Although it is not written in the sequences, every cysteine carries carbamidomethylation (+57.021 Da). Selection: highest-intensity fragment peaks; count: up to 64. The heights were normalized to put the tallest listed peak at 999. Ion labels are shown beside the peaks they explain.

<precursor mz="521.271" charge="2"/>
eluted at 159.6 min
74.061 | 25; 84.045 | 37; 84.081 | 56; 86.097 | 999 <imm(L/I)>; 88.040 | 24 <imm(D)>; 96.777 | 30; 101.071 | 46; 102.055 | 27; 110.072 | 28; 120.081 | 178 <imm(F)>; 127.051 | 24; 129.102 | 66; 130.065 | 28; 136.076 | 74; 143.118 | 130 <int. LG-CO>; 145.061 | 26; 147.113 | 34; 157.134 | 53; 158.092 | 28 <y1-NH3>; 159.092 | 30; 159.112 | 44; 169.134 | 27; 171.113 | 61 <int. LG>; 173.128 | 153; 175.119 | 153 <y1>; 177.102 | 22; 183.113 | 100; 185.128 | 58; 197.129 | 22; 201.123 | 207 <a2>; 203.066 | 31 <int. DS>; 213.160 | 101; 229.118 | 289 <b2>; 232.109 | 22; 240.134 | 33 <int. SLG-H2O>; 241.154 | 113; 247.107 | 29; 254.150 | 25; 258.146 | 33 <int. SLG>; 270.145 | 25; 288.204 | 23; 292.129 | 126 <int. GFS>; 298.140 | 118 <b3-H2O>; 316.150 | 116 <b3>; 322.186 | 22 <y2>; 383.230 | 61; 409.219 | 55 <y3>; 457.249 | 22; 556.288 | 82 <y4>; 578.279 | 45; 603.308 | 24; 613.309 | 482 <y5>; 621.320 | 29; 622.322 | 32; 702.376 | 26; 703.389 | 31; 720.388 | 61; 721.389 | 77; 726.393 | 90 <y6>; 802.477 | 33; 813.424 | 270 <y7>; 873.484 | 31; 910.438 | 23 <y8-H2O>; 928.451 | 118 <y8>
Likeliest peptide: LDSLGFSFR, 99%
Mods: none
Chemical formula: C48H72N12O14
Intensity explained: 67%

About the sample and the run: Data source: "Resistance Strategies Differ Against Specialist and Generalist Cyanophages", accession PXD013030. Recorded for this sample: organism: Synechococcus; treatment: cyanophage infection. Proteolysis: trypsin. Fragmentation by HCD; spectra measured on Q Exactive.